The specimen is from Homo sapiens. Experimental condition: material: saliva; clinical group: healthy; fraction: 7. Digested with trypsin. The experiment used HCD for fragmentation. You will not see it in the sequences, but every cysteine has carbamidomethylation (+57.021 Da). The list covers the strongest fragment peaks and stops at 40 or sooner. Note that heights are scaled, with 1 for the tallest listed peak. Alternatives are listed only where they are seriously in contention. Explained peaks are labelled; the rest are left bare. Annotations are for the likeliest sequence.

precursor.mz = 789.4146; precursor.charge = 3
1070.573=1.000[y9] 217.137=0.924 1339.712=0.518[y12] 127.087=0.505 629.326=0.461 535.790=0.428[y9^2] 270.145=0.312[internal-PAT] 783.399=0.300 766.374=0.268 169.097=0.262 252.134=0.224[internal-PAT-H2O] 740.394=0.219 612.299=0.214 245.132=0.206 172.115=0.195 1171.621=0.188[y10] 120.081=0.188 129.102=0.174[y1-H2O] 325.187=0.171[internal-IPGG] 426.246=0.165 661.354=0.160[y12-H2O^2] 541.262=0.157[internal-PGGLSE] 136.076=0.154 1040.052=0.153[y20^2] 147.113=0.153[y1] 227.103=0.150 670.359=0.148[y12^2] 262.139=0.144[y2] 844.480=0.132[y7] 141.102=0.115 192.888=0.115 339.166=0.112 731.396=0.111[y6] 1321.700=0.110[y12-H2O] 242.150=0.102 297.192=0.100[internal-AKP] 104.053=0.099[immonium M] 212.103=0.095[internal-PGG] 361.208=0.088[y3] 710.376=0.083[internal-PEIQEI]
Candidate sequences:
* [Carbamyl]-MIPGGLSEAKPATPEIQEIVDK [90%]
PTMs: carbamylation on the N-terminus
Precursor error: +0.9 ppm
Intensity explained: 50%
Source protein: Cystatin-A (CSTA, P01040)
Location: 1-22
Protein's organism: Homo sapiens
Neutral mass: 2365.222 Da
Residues the ladder does not order: M1-I2, P3-K10, P11-A12, P14-E15, Q17-I19